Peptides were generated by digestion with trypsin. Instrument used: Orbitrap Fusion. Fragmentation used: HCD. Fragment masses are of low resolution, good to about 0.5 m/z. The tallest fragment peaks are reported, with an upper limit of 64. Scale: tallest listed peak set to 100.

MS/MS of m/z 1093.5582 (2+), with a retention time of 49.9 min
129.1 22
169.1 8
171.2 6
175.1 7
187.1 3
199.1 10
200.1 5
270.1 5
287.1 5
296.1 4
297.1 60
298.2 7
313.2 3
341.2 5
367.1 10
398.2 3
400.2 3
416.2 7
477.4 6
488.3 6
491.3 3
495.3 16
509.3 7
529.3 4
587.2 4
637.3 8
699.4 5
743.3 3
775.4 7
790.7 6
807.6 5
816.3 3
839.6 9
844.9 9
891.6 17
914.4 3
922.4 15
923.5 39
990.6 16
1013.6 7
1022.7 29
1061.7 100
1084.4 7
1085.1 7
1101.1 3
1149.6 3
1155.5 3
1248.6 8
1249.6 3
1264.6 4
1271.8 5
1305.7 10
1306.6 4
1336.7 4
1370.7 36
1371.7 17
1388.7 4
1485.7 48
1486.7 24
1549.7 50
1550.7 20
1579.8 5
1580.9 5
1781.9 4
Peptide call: AAPTPAKPM(+15.99)GPNDYMVIGLAR
Chance of being right: 0.95
Runners-up: nothing close
Mods: oxidation on M9 | Calculated monoisotopic mass: 2185.1024 Da | Precursor error: -0.2 ppm | Share of listed intensity explained: 32% | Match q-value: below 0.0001 | Neutral mass: 2185.102 Da | Order not fixed by the main ion series: P3-T4, P5-A6, P8-M9, P11-N12, Y14-V16, G18-A20
Assignments:
129.1 22 [none]
169.1 8 [none]
171.2 6 [none]
175.1 7 [y1]
187.1 3 [none]
199.1 10 [none]
200.1 5 [none]
270.1 5 [none]
287.1 5 [none]
296.1 4 [none]
297.1 60 [none]
298.2 7 [none]
313.2 3 [a4]
341.2 5 [none]
367.1 10 [none]
398.2 3 [y4-H2O]
400.2 3 [none]
416.2 7 [y4]
477.4 6 [none]
488.3 6 [none]
491.3 3 [b6-H2O]
495.3 16 [none]
509.3 7 [b6]
529.3 4 [y5]
587.2 4 [none]
637.3 8 [b7]
699.4 5 [none]
743.3 3 [none]
775.4 7 [y14(2+)]
790.7 6 [none]
807.6 5 [none]
816.3 3 [none]
839.6 9 [y15(2+)]
844.9 9 [none]
891.6 17 [none]
914.4 3 [none]
922.4 15 [y8]
923.5 39 [y17(2+)]
990.6 16 [none]
1013.6 7 [y19-H2O(2+)]
1022.7 29 [y19(2+)]
1061.7 100 [none]
1084.4 7 [none]
1085.1 7 [none]
1101.1 3 [none]
1149.6 3 [b12]
1155.5 3 [none]
1248.6 8 [y11]
1249.6 3 [y11 iso1]
1264.6 4 [b13]
1271.8 5 [none]
1305.7 10 [y12]
1306.6 4 [y12 iso1]
1336.7 4 [none]
1370.7 36 [none]
1371.7 17 [none]
1388.7 4 [none]
1485.7 48 [none]
1486.7 24 [none]
1549.7 50 [y14]
1550.7 20 [y14 iso1]
1579.8 5 [none]
1580.9 5 [none]
1781.9 4 [none]